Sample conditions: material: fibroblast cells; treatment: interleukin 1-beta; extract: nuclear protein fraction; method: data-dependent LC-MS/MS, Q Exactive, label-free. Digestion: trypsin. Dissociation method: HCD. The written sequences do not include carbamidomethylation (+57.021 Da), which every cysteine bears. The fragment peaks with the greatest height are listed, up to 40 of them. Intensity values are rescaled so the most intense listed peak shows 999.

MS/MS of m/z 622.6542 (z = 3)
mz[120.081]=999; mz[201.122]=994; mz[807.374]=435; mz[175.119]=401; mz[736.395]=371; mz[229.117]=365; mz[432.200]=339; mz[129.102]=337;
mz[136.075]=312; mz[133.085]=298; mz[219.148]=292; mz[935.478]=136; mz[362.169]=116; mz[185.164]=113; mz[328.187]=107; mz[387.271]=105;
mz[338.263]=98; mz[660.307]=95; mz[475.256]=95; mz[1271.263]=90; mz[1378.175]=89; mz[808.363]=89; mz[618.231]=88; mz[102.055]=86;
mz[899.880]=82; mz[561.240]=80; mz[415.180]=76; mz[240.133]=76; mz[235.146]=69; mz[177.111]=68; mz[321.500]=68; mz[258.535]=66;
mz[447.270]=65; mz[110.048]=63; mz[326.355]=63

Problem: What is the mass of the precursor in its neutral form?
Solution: Multiplying (m/z − 1.00728) by 3 gives a neutral mass of 1864.941 Da.

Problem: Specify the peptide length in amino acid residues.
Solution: 15 residues long.

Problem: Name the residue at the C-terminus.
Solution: Arginine, i.e. R.

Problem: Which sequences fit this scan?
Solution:
1) DLFVDLVEKFVEPCR (confidence 99%)

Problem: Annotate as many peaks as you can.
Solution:
- imm E, 102.055
- imm F, 120.081
- y1, 175.119
- a2, 201.122
- b2, 229.117
- internal VDL, 328.187
- internal FVD, 362.169
- y3-NH3, 415.180
- y3, 432.200
- b4, 475.256
- y4, 561.240
- y5, 660.307
- y6, 807.374
- y7, 935.478

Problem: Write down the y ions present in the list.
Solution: y1, y3, y4, y5, y6 and y7.

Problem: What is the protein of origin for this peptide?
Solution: Acidic fibroblast growth factor intracellular-binding protein (FIBP, O43427), residues 301 to 315.

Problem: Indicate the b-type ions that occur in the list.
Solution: b2 and b4.